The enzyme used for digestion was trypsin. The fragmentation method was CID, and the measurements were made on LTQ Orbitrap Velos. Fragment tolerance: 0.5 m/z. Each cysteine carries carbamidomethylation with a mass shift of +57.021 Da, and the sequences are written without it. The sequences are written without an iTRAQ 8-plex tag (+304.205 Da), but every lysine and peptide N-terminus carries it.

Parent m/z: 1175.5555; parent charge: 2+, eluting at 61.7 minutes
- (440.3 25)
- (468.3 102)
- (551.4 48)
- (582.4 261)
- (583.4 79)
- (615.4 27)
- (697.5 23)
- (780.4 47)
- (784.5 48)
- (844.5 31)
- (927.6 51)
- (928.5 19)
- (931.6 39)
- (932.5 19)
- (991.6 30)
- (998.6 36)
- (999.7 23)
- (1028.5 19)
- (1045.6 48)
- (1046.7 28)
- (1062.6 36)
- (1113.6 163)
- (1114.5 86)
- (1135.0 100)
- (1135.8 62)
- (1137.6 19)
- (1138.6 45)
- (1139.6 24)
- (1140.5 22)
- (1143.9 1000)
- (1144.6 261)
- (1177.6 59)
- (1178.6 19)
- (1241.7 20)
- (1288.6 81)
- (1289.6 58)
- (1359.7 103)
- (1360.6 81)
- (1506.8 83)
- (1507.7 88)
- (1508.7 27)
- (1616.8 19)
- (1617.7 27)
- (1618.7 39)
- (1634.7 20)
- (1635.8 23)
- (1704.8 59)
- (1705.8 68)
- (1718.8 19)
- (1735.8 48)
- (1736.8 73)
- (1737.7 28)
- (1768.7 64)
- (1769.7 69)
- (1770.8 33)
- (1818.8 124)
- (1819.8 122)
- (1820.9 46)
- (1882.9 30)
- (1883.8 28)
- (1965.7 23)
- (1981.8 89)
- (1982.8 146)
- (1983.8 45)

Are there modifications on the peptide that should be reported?
Yes, this peptide has oxidation on M2.

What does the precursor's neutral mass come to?
2349.096 Da [(m/z − 1.00728) × 2].

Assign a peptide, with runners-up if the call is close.
YM[+15.9949]TQFADQNFSDFLFR
Reliability: 0.99

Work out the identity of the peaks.
mz,ion
582.4,y(4)
697.5,y(5)
784.5,y(6)
931.6,y(7)
1288.6,y(10)
1359.7,y(11)
1506.8,y(12)
1634.7,y(13)
1735.8,y(14)
1882.9,y(15)
468.3,b(1)
615.4,b(2)
844.5,b(4)
991.6,b(5)
1062.6,b(6)
1177.6,b(7)
1768.7,b(12)
1028.5,y(8)-NH3
1616.8,y(13)-H2O
1617.7,y(13)-NH3
1718.8,y(14)-NH3
1635.8,b(11)-H2O
440.3,a(1)
583.4,y(4)+i
932.5,y(7)+i
1178.6,b(7)+i
1289.6,y(10)+i
1360.6,y(11)+i
1507.7,y(12)+i
1769.7,b(12)+i
1883.8,y(15)+i

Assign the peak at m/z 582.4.
m/z: 582.4 | Ion: y(4) | Description: the last 4 residues (FLFR), charge 1+

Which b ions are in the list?
b1, b2, b4, b5, b6, b7 and b12.

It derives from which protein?
Nuclear pore complex protein Nup133 (Nup133, D3Z8B2, Rattus norvegicus), residues 886 to 901; the same sequence is also encoded elsewhere (other genes: 1).